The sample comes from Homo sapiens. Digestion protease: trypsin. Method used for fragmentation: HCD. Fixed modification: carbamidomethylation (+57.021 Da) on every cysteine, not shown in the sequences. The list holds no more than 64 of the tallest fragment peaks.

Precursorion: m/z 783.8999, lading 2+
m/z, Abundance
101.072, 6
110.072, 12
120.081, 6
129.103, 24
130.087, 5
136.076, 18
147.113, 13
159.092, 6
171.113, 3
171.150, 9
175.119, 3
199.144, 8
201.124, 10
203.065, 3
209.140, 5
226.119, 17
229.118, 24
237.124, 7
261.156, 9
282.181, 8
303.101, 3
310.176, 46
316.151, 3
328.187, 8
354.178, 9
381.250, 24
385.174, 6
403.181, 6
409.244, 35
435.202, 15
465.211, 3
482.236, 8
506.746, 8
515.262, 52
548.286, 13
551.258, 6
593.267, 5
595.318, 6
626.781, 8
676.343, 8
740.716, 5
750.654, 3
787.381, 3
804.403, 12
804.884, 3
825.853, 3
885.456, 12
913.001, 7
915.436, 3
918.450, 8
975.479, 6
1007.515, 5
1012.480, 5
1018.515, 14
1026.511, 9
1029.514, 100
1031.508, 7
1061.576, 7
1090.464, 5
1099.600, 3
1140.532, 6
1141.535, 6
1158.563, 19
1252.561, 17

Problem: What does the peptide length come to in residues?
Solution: 13 residues long.

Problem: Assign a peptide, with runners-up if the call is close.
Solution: [-17.0265]-QVVVEPQQQLCQK
How sure: high
Not ruled out: none found

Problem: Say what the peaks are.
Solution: [(101.072, "imm Q"), (129.103, "y1-H2O"), (130.087, "y1-NH3"), (147.113, "y1"), (171.150, "int. VV-CO"), (199.144, "int. VV"), (201.124, "int. VE-CO"), (226.119, "int. PQ"), (229.118, "int. VE"), (282.181, "a3"), (310.176, "b3"), (328.187, "int. VVE"), (354.178, "int. PQQ"), (381.250, "a4"), (409.244, "b4"), (435.202, "y3"), (482.236, "int. PQQQ"), (506.746, "y8-NH3²⁺"), (515.262, "y8²⁺"), (548.286, "y4"), (595.318, "int. PQQQL"), (676.343, "y5"), (787.381, "y6-NH3"), (804.403, "y6"), (915.436, "y7-NH3"), (1012.480, "y8-NH3"), (1029.514, "y8"), (1141.535, "y9-NH3"), (1158.563, "y9")]

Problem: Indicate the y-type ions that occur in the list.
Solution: y1, y3, y4, y5, y6, y8 and y9.

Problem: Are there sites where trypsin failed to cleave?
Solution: No missed sites.